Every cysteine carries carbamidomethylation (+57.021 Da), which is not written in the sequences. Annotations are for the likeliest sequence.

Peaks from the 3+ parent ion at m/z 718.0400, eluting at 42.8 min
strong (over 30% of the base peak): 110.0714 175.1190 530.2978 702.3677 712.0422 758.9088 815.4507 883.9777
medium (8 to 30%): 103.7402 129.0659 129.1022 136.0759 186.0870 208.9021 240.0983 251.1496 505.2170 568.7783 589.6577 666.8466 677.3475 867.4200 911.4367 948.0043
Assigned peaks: imm H (110.07); internal GA (129.07); y1 (175.12); b2-18 (240.10); internal HL (251.15); b4-18 (505.22); y10^2 (530.30); y17^3 (589.66); y13^2 (666.85); y14^2 (702.37); precursor-18^3 (712.04); y15^2 (758.91); y16^2 (815.45); y17^2 (883.98); y18^2 (948.00)
Possible peptides:
1) EQQHLLASADTGRDLTGALR (fairly confident)
Modifications: none; Elemental formula: C89H150N30O32; Share of listed intensity explained: 83%; Cleavages seen: 8 of 19; From protein: Spectrin beta chain, non-erythrocytic 2 (SPTBN2, O15020); Residues: 659-678; Protein's organism: Homo sapiens

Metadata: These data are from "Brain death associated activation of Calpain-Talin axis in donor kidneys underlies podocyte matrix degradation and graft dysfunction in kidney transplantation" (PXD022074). The material is from Homo sapiens. Experimental condition: run type: fraction series; material: kidney cortex biopsy, pooled; fraction: gel slice 05. The proteins had been digested by trypsin. MS/MS acquired on Q Exactive HF.